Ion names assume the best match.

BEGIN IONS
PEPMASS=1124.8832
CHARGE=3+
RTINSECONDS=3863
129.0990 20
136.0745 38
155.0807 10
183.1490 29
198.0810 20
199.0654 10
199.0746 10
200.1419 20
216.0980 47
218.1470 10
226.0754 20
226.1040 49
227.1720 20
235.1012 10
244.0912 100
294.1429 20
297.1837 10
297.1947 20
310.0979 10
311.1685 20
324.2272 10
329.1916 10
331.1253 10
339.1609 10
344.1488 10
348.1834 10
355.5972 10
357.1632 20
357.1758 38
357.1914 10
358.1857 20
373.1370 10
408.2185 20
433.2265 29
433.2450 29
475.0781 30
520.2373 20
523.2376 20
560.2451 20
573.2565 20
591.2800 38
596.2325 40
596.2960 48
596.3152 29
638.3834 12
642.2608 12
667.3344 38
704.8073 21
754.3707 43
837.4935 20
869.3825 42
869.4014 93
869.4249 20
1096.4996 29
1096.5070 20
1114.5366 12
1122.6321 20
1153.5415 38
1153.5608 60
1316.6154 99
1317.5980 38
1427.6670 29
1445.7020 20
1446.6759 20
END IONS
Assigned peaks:
mz,ion
218.15,y2 +AK
433.25,y5 +GSA
596.30,y6 +Y
667.33,y7 +A
754.37,y8 +S
869.40,y9 +D
1096.51,y11 +NI
1153.54,y12 +G
1316.62,y13 +Y
1445.70,y14 +E
244.09,b2 +EN
357.18,b3 +L
520.24,b4 +Y
591.28,b5 +A
129.10,y1-H2O
200.14,y2-H2O
1427.67,y14-H2O
226.08,b2-H2O
339.16,b3-H2O
573.26,b5-H2O
216.10,a2
329.19,a3
155.08,GP internal
227.17,II internal
324.23,PII internal
373.14,ENE internal
136.07,Imm-Y
358.19,b3 M+1
1317.60,y13 M+1
Proposed peptide: ENLYASQGGPIILSQIENEYGNIDSAYGSAAK
Probability: 0.90
Also possible: nothing close
Molecular formula: C147H226N38O53
Precursor error: +3.6 ppm
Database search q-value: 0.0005
Neutral mass: 3371.628 Da
Residues the ladder does not order: E1-N2, S6-N18, N22-I23, G28-A30, A31-K32

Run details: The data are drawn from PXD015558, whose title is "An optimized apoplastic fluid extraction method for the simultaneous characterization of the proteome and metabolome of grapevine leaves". In terms of species, the sample is from Vitis vinifera. Conditions of this sample: material: leaf apoplastic fluid; extract: apoplastic proteins, methanol/ammonium acetate precipitated, in-gel trypsin digest. Proteolysis was carried out with trypsin. The instrument in this experiment was TripleTOF 6600.